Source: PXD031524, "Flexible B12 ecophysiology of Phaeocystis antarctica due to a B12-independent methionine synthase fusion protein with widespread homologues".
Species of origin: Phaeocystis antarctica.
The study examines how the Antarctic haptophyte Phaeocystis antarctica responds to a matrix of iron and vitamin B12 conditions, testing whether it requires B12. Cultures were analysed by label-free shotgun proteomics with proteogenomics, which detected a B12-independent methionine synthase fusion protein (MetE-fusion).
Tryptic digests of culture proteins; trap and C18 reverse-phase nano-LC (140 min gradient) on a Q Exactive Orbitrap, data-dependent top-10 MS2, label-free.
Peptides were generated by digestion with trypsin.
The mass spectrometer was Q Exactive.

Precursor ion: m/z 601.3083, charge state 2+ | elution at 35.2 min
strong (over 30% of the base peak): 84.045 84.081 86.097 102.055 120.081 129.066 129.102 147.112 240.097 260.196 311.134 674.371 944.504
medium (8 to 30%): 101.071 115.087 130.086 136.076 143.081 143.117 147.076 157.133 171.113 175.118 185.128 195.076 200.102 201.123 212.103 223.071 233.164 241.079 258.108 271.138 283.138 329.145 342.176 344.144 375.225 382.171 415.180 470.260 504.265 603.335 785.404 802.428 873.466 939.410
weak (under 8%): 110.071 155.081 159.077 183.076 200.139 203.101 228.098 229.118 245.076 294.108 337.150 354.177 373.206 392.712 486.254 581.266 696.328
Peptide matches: {"EQAAQAVEDLK": "confident, 99%"}
Formula: C50H84N14O20; Precursor error: +2.8 ppm; Share of listed intensity explained: 73%; Bonds covered: 9 of 10; Protein's organism: Phaeocystis antarctica; Precursor neutral mass: 1200.602 Da
Fragment assignments:
- 147.11: y1
- 260.20: y2
- 375.23: y3
- 504.27: y4
- 603.34: y5
- 674.37: y6
- 802.43: y7
- 873.47: y8
- 944.50: y9
- 258.11: b2
- 329.15: b3
- 129.10: y1-H2O
- 130.09: y1-NH3
- 486.25: y4-H2O
- 785.40: y7-NH3
- 392.71: y7-H2O²⁺
- 240.10: b2-H2O
- 241.08: b2-NH3
- 311.13: b3-H2O
- 382.17: b4-H2O
- 581.27: b6-H2O
- 102.06: a1
- 115.09: internal AA-CO
- 143.08: internal AA
- 143.12: internal AV-CO
- 171.11: internal AV
- 200.10: internal QA
- 201.12: internal VE-CO
- 229.12: internal VE
- 245.08: internal ED
- 271.14: internal QAA
- 342.18: internal AAQA
- 344.14: internal VED
- 415.18: internal AVED
- 84.05: E-H2O immonium
- 84.08: K-NH3 immonium
- 86.10: L/I immonium
- 101.07: Q immonium